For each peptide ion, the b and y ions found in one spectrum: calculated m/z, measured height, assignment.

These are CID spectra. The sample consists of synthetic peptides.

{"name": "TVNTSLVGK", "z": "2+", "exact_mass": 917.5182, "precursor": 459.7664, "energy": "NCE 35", "peak_list": {"147.113": [5, "y1"],"201.123": [297, "b2"],"204.134": [50, "y2"],"303.203": [21, "y3"],"315.166": [28, "b3"],"359.708": [16, "y7++"],"409.243": [9, "y8++"],"416.214": [33, "b4"],"416.287": [33, "y4"],"503.246": [37, "b5"],"503.319": [37, "y5"],"604.366": [67, "y6"],"616.330": [11, "b6"],"715.398": [26, "b7"],"718.409": [999, "y7"],"772.420": [6, "b8"],"817.478": [4, "y8"]}}

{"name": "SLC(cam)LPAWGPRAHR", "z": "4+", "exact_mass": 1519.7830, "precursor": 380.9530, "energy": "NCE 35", "peak_list": {"128.410": [5, "y3+++"],"175.119": [10, "y1"],"180.444": [1, "y4+++"],"192.111": [2, "y3++"],"201.123": [72, "b2"],"231.802": [13, "y6+++"],"270.162": [19, "y4++"],"293.828": [177, "y7+++"],"317.507": [9, "y8+++"],"318.688": [101, "y5++"],"347.199": [192, "y6++"],"349.858": [242, "y9+++"],"361.154": [67, "b3"],"383.215": [2, "y3"],"387.553": [24, "y10+++"],"440.896": [999, "y11+++"],"474.238": [117, "b4"],"475.757": [178, "y8++"],"478.591": [12, "y12+++"],"524.283": [226, "y9++"],"539.316": [1, "y4"],"571.291": [105, "b5"],"580.825": [2, "y10++"],"605.313": [1, "b11++"],"636.369": [1, "y5"],"642.328": [55, "b6"],"693.390": [1, "y6"],"717.383": [1, "y12++"],"828.407": [1, "b7"],"879.470": [1, "y7"]}}

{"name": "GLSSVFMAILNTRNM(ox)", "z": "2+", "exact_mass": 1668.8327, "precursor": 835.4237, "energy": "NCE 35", "peak_list": {"258.145": [3, "b3"],"280.096": [83, "y2"],"345.177": [6, "b4"],"436.197": [188, "y3"],"439.232": [5, "y7++"],"444.245": [49, "b5"],"537.245": [318, "y4"],"540.270": [3, "y9++"],"591.314": [47, "b6"],"613.805": [16, "y10++"],"651.288": [999, "y5"],"663.339": [14, "y11++"],"695.879": [47, "b13++"],"706.855": [14, "y12++"],"722.354": [107, "b7"],"750.371": [39, "y13++"],"752.901": [96, "b14++"],"764.372": [699, "y6"],"793.391": [191, "b8"],"806.913": [391, "y14++"],"877.456": [327, "y7"],"906.475": [422, "b9"],"948.493": [278, "y8"],"1019.559": [505, "b10"],"1079.534": [181, "y9"],"1133.602": [195, "b11"],"1226.602": [279, "y10"],"1234.650": [155, "b12"],"1325.670": [15, "y11"],"1390.751": [366, "b13"],"1412.703": [4, "y12"],"1499.734": [4, "y13"],"1504.794": [76, "b14"]}}